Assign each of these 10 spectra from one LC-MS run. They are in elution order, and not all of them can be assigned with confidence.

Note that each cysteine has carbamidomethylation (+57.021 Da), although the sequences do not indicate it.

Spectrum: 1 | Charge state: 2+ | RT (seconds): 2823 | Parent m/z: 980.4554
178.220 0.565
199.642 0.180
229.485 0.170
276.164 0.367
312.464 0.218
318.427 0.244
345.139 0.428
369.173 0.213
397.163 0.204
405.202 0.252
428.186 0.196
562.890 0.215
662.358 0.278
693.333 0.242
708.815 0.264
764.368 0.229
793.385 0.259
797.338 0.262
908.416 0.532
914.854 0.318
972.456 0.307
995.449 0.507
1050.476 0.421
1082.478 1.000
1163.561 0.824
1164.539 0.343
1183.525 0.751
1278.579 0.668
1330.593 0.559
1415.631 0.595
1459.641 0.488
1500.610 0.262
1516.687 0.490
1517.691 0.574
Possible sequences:
1) GTADVTHDLQEMKEESR(me): 0.65
2) GTADVTHDLQEMKEE(me)SR: 0.20
3) other: 0.15
The site of the modification is ambiguous.
Peaks accounted for under the best match:
y2 276.164
y3 405.202
y5 662.358
y6 793.385
y8 1050.476
y9 1163.561
y10 1278.579
y11 1415.631
y12 1516.687
b4 345.139
b8 797.338
y12 isotope 1517.691

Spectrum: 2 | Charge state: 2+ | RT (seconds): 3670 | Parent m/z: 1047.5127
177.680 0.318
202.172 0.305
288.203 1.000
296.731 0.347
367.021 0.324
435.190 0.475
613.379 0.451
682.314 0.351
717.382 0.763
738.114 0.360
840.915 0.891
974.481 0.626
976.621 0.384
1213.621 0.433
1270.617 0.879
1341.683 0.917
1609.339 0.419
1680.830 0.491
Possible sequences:
1) GLGGEPGGGAAGPAAAADGGTVDLR: 0.90
Cleavages seen: 8 of 24 | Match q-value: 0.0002
Peaks accounted for:
y2 288.203
y7 717.382
y10 974.481
y13 1213.621
y14 1270.617
y15 1341.683
y20 1680.830
y20++ 840.915
b9 682.314

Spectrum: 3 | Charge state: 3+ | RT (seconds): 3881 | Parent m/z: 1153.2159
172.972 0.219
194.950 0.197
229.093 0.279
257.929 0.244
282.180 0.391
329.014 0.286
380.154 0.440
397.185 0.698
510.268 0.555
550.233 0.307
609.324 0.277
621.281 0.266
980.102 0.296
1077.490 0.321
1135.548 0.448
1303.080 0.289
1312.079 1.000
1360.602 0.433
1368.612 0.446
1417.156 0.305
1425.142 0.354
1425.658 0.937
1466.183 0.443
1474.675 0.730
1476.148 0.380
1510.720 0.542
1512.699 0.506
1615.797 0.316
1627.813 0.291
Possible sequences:
1) NNPAIVIIGNNGQIHYD(-h2o)HQNDGASQALASCQR: 0.15
2) NNPAIVIIGNNGQIHYDHQND(-h2o)GASQALASCQR: 0.10
3) NNPAIVIIGNNGQIHYDHQNDGAS(-h2o)QALASCQR: 0.10
4) other: 0.65
The site of the modification is ambiguous.
Peaks accounted for under the best match:
y4 550.233
y5 621.281
y24++ 1312.079
y25++ 1368.612
y26++ 1425.142
y27++ 1474.675
b2 229.093
b4 397.185
b5 510.268
b6 609.324
y13-NH3 1360.602
y24-H2O++ 1303.080
y27-NH3++ 1466.183
b4-NH3 380.154
internal-PAI 282.180

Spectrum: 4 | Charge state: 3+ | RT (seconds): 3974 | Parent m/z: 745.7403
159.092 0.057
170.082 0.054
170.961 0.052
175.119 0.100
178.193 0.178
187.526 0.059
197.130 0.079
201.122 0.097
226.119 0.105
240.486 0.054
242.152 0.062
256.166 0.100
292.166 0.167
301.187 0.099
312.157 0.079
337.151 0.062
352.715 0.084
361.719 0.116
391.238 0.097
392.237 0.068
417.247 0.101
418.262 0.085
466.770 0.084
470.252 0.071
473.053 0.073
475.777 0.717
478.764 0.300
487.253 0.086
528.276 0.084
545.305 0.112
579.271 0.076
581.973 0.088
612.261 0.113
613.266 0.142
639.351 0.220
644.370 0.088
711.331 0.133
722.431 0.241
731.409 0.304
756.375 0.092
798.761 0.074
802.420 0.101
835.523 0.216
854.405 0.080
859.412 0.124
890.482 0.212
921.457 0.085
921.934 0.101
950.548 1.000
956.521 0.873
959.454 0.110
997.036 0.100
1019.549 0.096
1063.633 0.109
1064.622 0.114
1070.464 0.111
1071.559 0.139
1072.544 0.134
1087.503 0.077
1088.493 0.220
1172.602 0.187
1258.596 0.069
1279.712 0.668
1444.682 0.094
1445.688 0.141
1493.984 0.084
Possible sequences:
1) RLHTTLLDITDPQSVQQAAK: 0.99
Cleavages seen: 10 of 19 | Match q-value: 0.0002
Peaks accounted for:
y4 417.247
y5 545.305
y6 644.370
y7 731.409
y9 956.521
y9++ 478.764
y10 1071.559
y11 1172.602
b6 722.431
b6++ 361.719
b7 835.523
b7++ 418.262
b8 950.548
b8++ 475.777
b9 1063.633
b11 1279.712
y2-NH3 201.122
y5-NH3 528.276
y9-NH3++ 470.252
b6-H2O++ 352.715
b8-H2O++ 466.770
internal-PQ 226.119

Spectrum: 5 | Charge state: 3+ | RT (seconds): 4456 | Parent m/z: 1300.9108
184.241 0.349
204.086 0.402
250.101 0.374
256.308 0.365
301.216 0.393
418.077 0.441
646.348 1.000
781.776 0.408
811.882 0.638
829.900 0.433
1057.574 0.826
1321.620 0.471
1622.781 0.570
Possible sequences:
1) SAPGCQEQTANNPTESDTLEFPNCPGSNHLPSSLSR isolated at M+1: 0.60
2) other: 0.40
Peaks accounted for:
y6 646.348
y15 1622.781
y15++ 811.882
y24++ 1321.620

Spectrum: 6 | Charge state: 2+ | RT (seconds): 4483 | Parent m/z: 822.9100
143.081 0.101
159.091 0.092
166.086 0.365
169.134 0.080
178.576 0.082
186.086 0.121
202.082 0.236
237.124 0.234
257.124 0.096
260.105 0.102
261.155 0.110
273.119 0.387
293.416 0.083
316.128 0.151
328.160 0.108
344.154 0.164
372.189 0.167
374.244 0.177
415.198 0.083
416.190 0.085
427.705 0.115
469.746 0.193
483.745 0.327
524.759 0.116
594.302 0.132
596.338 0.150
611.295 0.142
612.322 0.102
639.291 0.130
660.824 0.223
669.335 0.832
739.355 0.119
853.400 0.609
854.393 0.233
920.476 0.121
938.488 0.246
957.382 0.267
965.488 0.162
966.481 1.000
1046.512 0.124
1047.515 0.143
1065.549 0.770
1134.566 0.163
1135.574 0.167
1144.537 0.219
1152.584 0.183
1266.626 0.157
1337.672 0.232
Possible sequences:
1) GAMITHQNIVSNAAAF: 0.99
Cleavages seen: 11 of 15 | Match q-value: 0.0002
Peaks accounted for:
y1 166.086
y2 237.124
b3 260.105
b6 611.295
b7 739.355
b8 853.400
b9 966.481
b9++ 483.745
b10 1065.549
b11 1152.584
b12 1266.626
b13 1337.672
b13++ 669.335
b10-NH3++ 524.759
b11-H2O 1134.566
b13-NH3++ 660.824
a9 938.488
internal-AA 143.081
internal-NA 186.086
internal-SN 202.082
internal-NAA 257.124
internal-SNA 273.119
internal-NAAA 328.160
internal-SNAA 344.154
internal-VSNA 372.189
b11-H2O isotope 1135.574

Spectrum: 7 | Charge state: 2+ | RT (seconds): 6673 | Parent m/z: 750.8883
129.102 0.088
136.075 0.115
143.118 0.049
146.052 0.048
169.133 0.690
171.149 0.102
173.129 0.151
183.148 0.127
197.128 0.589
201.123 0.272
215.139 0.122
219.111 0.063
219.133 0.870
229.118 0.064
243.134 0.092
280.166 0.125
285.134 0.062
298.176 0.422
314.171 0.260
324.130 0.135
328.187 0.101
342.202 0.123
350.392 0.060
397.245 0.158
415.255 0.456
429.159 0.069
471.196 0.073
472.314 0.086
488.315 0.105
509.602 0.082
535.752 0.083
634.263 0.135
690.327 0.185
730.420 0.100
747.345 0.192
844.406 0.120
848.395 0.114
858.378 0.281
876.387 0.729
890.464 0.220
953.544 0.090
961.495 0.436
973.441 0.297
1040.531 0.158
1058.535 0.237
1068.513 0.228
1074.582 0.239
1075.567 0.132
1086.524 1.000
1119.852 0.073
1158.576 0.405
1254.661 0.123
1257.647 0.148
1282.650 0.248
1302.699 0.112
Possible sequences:
1) EIYFHGEPIPVTV: 0.99
Cleavages seen: 7 of 12 | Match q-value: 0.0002
Peaks accounted for:
y2 219.133
y4 415.255
b2 243.134
b5 690.327
b6 747.345
b7 876.387
b8 973.441
b9 1086.524
b11 1282.650
y2-H2O 201.123
y4-H2O 397.245
b7-H2O 858.378
b9-H2O 1068.513
a2 215.139
a7 848.395
a9 1058.535
internal-PV-CO 169.133
internal-PV 197.128
internal-PVT-H2O 280.166
internal-FH 285.134
internal-PVT 298.176
internal-HGE 324.130
internal-FHGE 471.196
immonium Y 136.075

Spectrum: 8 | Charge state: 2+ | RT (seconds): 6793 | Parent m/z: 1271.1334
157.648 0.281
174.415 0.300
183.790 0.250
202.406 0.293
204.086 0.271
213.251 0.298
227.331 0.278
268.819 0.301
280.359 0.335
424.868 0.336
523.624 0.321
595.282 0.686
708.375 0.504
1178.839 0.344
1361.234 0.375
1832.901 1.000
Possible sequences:
1) SLQEHLPDVVVYNAGTDILEGDR isolated at M+1: 0.60
2) other: 0.40
Peaks accounted for:
y17 1832.901
b5 595.282
b6 708.375

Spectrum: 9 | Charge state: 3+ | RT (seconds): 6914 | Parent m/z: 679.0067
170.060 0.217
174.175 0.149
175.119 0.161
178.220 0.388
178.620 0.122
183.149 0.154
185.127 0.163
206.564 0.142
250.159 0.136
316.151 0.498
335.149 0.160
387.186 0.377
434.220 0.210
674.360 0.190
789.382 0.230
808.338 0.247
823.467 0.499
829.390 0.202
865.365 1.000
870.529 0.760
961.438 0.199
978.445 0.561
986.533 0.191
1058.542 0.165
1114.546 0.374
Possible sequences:
1) VPTINAINYALGNEMVCR: 0.90
Cleavages seen: 8 of 17 | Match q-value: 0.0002
Peaks accounted for:
y1 175.119
y2 335.149
y3 434.220
y6 808.338
y7 865.365
y8 978.445
b8 823.467
b9 986.533
y8-NH3 961.438
internal-AI 185.127

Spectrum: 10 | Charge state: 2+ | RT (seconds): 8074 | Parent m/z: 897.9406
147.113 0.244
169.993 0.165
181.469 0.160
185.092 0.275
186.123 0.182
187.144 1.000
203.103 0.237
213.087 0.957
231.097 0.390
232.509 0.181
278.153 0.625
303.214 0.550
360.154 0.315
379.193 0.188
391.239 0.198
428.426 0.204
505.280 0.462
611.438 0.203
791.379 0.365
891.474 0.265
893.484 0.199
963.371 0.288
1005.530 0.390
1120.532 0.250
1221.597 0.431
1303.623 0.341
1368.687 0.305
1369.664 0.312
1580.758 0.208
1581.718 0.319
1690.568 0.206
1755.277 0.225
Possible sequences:
1) TIPDFTDNCLINIMK: 0.99
Cleavages seen: 10 of 14 | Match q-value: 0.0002
Peaks accounted for:
y1 147.113
y2 278.153
y3 391.239
y4 505.280
y7 891.474
y8 1005.530
y9 1120.532
y10 1221.597
y11 1368.687
y13 1580.758
a2 187.144
internal-PD-CO 185.092
internal-PD 213.087
internal-PDF 360.154

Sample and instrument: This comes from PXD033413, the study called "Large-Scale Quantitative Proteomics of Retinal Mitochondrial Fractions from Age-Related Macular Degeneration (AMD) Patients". organism=Homo sapiens. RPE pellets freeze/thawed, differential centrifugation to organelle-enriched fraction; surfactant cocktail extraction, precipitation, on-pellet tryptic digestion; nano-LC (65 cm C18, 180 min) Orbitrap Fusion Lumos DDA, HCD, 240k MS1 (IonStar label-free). enzyme=trypsin. The mass spectrometer was Orbitrap Fusion Lumos.